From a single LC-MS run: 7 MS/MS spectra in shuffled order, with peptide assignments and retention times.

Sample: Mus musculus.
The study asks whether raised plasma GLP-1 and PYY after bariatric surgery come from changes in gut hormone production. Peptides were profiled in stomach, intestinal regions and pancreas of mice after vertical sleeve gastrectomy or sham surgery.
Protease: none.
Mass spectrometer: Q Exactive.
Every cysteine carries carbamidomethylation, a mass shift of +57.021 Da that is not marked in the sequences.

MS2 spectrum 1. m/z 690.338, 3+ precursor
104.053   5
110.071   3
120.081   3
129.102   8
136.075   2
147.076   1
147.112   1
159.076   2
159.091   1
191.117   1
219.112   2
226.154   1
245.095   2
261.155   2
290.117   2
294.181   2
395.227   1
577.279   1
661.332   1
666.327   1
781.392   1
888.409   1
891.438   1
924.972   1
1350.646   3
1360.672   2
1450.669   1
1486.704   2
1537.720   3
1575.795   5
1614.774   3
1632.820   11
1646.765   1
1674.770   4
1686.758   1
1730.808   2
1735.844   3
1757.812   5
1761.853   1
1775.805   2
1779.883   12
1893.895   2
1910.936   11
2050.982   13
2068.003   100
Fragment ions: 147.11 (y1 +K); 294.18 (y2 +F); 395.23 (y3 +T); 1350.65 (y13); 1575.80 (y15 +PK); 1632.82 (y16 +G); 1779.88 (y17 +F); 1910.94 (y18 +M); 159.08 (b2 +SA); 290.12 (b3 +M); 661.33 (b14 2+); 1450.67 (b15 +E); 1537.72 (b16 +S); 1674.77 (b17 +H); 1775.81 (b18 +T); 888.41 (b18 2+); 129.10 (y1-H2O); 1761.85 (y17-H2O); 1893.90 (y18-NH3); 1757.81 (b18-H2O); 104.05 (immonium M); 110.07 (immonium H); 120.08 (immonium F)
Assignment: SAMFGPKGFGRGGAESHTFK
Confidence: 0.99
Other contenders: -
RT (min): 33.2

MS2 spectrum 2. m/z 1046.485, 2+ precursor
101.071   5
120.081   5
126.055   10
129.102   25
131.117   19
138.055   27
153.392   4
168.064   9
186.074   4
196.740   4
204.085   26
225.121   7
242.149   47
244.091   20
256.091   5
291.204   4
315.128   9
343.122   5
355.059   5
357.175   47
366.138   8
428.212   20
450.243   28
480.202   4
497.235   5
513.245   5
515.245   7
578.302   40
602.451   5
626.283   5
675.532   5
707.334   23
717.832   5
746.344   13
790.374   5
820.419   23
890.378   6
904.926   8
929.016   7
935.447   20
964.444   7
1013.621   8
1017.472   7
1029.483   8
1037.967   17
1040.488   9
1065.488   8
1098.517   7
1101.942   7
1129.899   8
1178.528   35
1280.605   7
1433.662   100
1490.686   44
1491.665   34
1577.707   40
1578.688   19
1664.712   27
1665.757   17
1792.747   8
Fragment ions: 450.24 (y3 +RQF); 578.30 (y4 +Q); 707.33 (y5 +E); 820.42 (y6 +L); 935.45 (y7 +D); 1178.53 (y9 +NE); 1433.66 (y12 +PGT); 1490.69 (y13 +G); 1577.71 (y14 +S); 1664.71 (y15 +S); 242.15 (b2 +LQ); 357.18 (b3 +D); 428.21 (b4 +A); 515.25 (b5 +S); 225.12 (b2-NH3); 497.24 (b5-H2O); 1037.97 (parent-NH3 2+); 244.09 (internal QD); 315.13 (internal QDA); 101.07 (immonium Q); 120.08 (immonium F)
Assignment: LQDASSGPGTNEDLEQRQF
Confidence: 0.99
Other contenders: -
RT (min): 42.8

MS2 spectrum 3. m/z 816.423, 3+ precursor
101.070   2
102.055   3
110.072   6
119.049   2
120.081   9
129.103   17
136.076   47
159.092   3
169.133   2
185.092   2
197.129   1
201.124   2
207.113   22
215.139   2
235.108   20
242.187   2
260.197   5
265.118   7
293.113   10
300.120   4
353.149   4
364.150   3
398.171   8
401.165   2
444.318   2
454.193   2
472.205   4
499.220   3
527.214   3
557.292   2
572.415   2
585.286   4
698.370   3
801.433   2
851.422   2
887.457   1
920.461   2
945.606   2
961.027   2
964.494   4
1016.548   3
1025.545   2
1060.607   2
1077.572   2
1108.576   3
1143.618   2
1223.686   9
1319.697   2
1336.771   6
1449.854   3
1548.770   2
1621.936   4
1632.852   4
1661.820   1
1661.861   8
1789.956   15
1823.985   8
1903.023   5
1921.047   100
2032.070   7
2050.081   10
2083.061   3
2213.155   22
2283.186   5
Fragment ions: 260.20 (y2 +KL); 444.32 (y4 +AL); 572.42 (y5 +K); 1060.61 (y9); 1223.69 (y10 +Y); 1336.77 (y11 +L); 1449.85 (y12 +L); 1621.94 (y14 +TA); 1823.99 (y16 +SD); 1921.05 (y17 +P); 961.03 (y17 2+); 2050.08 (y18 +E); 1025.55 (y18 2+); 2213.16 (y19 +Y); 235.11 (b2 +YA); 398.17 (b3 +Y); 527.21 (b4 +E); 242.19 (y2-H2O); 1903.02 (y17-H2O); 2032.07 (y18-H2O); 1016.55 (y18-H2O 2+); 207.11 (a2); 499.22 (a4); 185.09 (internal PS); 265.12 (internal YE-CO); 293.11 (internal YE); 300.12 (internal PSD); 364.15 (internal AYE); 401.17 (internal PSDT); 472.21 (internal PSDTA); 585.29 (internal PSDTAL); 102.06 (immonium E); 136.08 (immonium Y)
Assignment: YAYEPSDTALLYDNMKKALKL
Confidence: 0.99
Other contenders: -
RT (min): 63.1

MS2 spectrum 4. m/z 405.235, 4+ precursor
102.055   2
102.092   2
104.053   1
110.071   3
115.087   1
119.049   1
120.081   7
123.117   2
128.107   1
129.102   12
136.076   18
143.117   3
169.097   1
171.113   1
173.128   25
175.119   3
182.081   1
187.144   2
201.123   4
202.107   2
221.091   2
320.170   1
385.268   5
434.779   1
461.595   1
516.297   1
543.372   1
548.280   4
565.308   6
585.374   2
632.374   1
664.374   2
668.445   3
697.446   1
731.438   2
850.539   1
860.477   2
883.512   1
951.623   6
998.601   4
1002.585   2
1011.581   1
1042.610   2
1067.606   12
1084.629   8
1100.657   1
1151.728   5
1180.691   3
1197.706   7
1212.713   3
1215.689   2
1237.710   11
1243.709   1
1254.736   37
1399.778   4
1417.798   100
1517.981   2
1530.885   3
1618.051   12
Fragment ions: 175.12 (y1 +R); 697.45 (y6); 1084.63 (y10); 1197.71 (y11 +L); 1254.74 (y12 +G); 1417.80 (y13 +Y); 1530.89 (y14 +L); 201.12 (b2 +SL); 1067.61 (y10-NH3); 1180.69 (y11-NH3); 1237.71 (y12-NH3); 1399.78 (y13-H2O); 173.13 (a2); 143.12 (internal GL-CO); 171.11 (internal GL); 221.09 (internal YG); 136.08 (immonium Y)
Assignment: SLYGLGSSRPRVAVR
Confidence: 0.99
Other contenders: -
RT (min): 34.8

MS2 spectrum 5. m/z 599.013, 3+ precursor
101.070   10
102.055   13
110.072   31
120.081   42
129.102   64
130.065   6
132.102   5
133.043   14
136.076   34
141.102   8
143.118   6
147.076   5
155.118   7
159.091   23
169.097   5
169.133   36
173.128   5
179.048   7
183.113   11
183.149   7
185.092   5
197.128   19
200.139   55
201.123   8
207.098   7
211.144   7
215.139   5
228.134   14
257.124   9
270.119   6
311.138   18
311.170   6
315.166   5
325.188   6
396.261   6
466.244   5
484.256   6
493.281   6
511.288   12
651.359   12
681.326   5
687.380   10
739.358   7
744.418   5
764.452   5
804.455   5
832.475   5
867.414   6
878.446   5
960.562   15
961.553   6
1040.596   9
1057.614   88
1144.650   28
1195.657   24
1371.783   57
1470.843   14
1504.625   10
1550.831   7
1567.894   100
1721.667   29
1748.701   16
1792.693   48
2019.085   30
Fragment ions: 270.12 (y2 +NH); 466.24 (y4 +PV); 651.36 (y6 +KG); 764.45 (y7 +L); 960.56 (y9 +PV); 1057.61 (y10 +P); 1371.78 (y14); 1470.84 (y15 +V); 1567.89 (y16 +P); 228.13 (b2 +NL); 325.19 (b3 +P); 1040.60 (y10-NH3); 832.48 (y17-NH3 2+); 200.14 (a2); 169.13 (internal PV-CO); 173.13 (internal LS-CO); 183.11 (internal LS-H2O); 183.15 (internal LP-CO); 185.09 (internal SP); 197.13 (internal PV); 201.12 (internal LS); 211.14 (internal LP); 311.17 (internal PVN); 315.17 (internal GGLS); 396.26 (internal LKGP); 511.29 (internal PVGGLS); 110.07 (immonium H)
Assignment: NLPVGGLSPPVLKGPVNH
Confidence: 0.99
Other contenders: -
RT (min): 51.5

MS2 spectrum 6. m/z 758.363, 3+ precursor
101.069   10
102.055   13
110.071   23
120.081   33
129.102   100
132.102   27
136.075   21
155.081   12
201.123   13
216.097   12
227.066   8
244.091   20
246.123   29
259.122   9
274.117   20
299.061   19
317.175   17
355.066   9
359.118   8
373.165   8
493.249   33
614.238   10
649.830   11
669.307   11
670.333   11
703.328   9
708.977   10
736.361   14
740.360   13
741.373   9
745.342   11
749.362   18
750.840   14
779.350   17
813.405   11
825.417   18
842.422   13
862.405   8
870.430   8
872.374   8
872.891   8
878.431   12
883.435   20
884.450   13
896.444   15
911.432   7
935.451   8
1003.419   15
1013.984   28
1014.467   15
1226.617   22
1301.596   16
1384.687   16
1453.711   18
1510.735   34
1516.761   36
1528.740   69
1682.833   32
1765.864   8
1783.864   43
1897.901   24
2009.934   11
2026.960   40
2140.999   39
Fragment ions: 132.10 (y1 +L); 745.34 (y7); 274.12 (b2 +SW); 1226.62 (b10); 1384.69 (b12 +AS); 736.36 (b13 2+ +S); 1528.74 (b14 +G); 813.41 (b15 2+ +P); 1682.83 (b16 +G); 1783.86 (b17 +T); 1897.90 (b18 +N); 2026.96 (b19 +E); 1013.98 (b19 2+); 872.37 (y9-NH3); 1453.71 (b13-H2O); 1510.74 (b14-H2O); 1765.86 (b17-H2O); 883.44 (b17-H2O 2+); 2009.93 (b19-NH3); 246.12 (a2); 155.08 (internal GP); 216.10 (internal SQ); 244.09 (internal QD); 359.12 (internal NED); 614.24 (internal PGTNED); 101.07 (immonium Q); 102.06 (immonium E)
Assignment: SWKPRSQLQDASSGPGTNEDL
Confidence: 0.99
Other contenders: -
RT (min): 39.4

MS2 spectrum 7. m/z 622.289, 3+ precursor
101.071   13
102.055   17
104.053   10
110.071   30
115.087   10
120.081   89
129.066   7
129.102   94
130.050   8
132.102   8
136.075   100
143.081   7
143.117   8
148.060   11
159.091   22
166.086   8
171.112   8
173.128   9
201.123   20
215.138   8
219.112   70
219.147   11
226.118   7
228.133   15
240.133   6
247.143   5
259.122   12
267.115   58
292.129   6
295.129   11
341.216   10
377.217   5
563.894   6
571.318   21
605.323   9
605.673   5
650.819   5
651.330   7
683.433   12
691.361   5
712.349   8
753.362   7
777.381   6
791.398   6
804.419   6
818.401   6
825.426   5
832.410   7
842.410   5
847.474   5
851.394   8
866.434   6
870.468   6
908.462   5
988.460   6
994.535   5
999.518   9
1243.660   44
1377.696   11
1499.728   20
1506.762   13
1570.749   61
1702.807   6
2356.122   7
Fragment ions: 148.06 (y1 +E); 295.13 (y2 +F); 753.36 (y6); 866.43 (y7 +I); 994.54 (y8 +K); 571.32 (y9 2+ +F); 851.39 (y15 2+); 1499.73 (b13); 1570.75 (b14 +A); 130.05 (y1-H2O); 777.38 (y14-NH3 2+); 842.41 (y15-H2O 2+); 267.12 (a2); 115.09 (internal AA-CO); 143.08 (internal AA); 143.12 (internal VA-CO); 171.11 (internal VA); 219.11 (internal AF); 102.06 (immonium E); 104.05 (immonium M); 120.08 (immonium F); 136.08 (immonium Y)
Assignment: YMAADGDFKIKCVAFE
Confidence: 0.99
Other contenders: -
RT (min): 51.9